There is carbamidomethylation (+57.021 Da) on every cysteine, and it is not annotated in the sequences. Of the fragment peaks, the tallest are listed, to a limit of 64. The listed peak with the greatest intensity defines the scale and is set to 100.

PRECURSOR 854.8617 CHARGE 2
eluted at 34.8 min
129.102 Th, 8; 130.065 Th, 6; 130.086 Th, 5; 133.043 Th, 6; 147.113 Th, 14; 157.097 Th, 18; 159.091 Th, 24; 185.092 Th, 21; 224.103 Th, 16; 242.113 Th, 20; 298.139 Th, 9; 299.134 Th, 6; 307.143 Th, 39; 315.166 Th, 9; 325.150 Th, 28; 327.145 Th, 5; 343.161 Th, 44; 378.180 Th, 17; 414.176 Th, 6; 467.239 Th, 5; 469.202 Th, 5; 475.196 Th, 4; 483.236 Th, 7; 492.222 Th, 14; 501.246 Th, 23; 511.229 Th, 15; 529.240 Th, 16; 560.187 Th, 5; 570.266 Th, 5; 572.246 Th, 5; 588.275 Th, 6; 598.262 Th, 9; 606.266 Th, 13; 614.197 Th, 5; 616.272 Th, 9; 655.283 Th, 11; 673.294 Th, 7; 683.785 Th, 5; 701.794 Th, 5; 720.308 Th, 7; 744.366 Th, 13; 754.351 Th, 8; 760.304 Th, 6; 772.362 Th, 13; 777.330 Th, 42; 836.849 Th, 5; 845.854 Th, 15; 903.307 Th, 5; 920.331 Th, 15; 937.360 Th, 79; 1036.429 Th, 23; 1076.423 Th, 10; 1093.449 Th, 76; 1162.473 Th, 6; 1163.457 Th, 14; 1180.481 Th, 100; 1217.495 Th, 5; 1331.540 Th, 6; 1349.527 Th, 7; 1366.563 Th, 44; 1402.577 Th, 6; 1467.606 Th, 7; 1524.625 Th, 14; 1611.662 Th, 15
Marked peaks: 147.113 (y1 +K) | 307.143 (y2 +C) | 378.180 (y3 +A) | 492.222 (y4 +N) | 606.266 (y5 +N) | 720.308 (y6 +N) | 777.330 (y7 +G) | 937.360 (y8 +C) | 1036.429 (y9 +V) | 1093.449 (y10 +G) | 1180.481 (y11 +S) | 1366.563 (y12 +W) | 683.785 (y12^2) | 1467.606 (y13 +T) | 1524.625 (y14 +G) | 1611.662 (y15 +S) | 185.092 (b2 +PS) | 242.113 (b3 +G) | 343.161 (b4 +T) | 529.240 (b5 +W) | 616.272 (b6 +S) | 673.294 (b7 +G) | 772.362 (b8 +V) | 1217.495 (b12) | 1331.540 (b13 +N) | 1402.577 (b14 +A) | 129.102 (y1-H2O) | 130.086 (y1-NH3) | 475.196 (y4-NH3) | 760.304 (y7-NH3) | 920.331 (y8-NH3) | 1076.423 (y10-NH3) | 1162.473 (y11-H2O) | 1163.457 (y11-NH3) | 1349.527 (y12-NH3) | 224.103 (b3-H2O) | 325.150 (b4-H2O) | 511.229 (b5-H2O) | 598.262 (b6-H2O) | 655.283 (b7-H2O) | 754.351 (b8-H2O) | 157.097 (a2) | 315.166 (a4) | 501.246 (a5) | 588.275 (a6) | 744.366 (a8) | 845.854 (parent-H2O^2) | 414.176 (internal NNNA) | 133.043 (imm(C(cam))) | 159.091 (imm(W))
Candidate: PSGTWSGVCGNNNACK
How sure: firm, 99%
Modified residues: only the fixed ones
Theoretical neutral mass: 1707.7093 Da
Matched intensity: 92%
Cleavages seen: 15 of 15
Observed mass: 1707.709 Da

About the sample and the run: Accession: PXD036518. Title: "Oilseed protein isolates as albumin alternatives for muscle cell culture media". The protein sample was treated with trypsin for digestion. The instrument in this experiment was Orbitrap Exploris 480; ions were fragmented by HCD.